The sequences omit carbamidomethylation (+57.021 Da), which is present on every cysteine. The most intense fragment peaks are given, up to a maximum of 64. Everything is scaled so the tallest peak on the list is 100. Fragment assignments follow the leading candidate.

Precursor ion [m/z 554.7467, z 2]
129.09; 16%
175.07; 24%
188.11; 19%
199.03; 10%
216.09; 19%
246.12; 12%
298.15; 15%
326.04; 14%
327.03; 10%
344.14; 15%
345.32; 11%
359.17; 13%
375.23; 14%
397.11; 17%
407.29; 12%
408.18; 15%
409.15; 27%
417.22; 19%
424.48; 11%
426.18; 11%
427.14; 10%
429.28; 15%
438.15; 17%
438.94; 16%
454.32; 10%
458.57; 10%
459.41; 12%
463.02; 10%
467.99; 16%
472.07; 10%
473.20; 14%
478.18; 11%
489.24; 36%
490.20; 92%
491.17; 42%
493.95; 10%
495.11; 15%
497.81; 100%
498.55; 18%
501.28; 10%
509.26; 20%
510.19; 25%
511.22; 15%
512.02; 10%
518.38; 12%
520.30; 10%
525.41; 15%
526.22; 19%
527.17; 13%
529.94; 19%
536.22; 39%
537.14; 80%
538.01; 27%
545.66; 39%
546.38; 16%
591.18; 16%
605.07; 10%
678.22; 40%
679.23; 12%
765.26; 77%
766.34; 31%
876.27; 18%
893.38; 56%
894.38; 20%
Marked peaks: 175.07 y1 +R | 246.12 y2 +A | 375.23 y3 +E | 591.18 y5 +SE | 678.22 y6 +S | 765.26 y7 +S | 893.38 y8 +Q | 497.81 y9^2 +T | 216.09 b2 +NT | 344.14 b3 +Q | 199.03 b2-NH3 | 326.04 b3-H2O | 188.11 a2 | 545.66 p-H2O^2 | 679.23 y6 13C | 766.34 y7 13C | 894.38 y8 13C
Top hit: NTQSSSEEAR, probability 99%
Error: -0.4 ppm
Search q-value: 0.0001
Protein: Neuroblastoma amplified sequence (Nbas, E9Q411)
Location: 1063-1072
Order not fixed by the main ion series: S6-E7

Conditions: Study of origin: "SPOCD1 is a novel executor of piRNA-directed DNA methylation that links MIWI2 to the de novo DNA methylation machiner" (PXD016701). Source species: Mus musculus. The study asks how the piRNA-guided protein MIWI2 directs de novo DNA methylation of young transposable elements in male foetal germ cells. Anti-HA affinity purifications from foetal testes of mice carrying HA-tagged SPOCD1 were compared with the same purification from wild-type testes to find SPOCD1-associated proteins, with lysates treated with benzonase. Recorded for this sample: material: foetal testis; time: embryonic day 16.5; genotype: Spocd1 HA-tagged (Spocd1HA/+); treatment: benzonase; extract: anti-HA immunoprecipitation. Digestion enzyme: trypsin. Setup: Orbitrap Fusion Lumos, HCD. Low-resolution MS/MS; allow 0.5 m/z on fragment masses.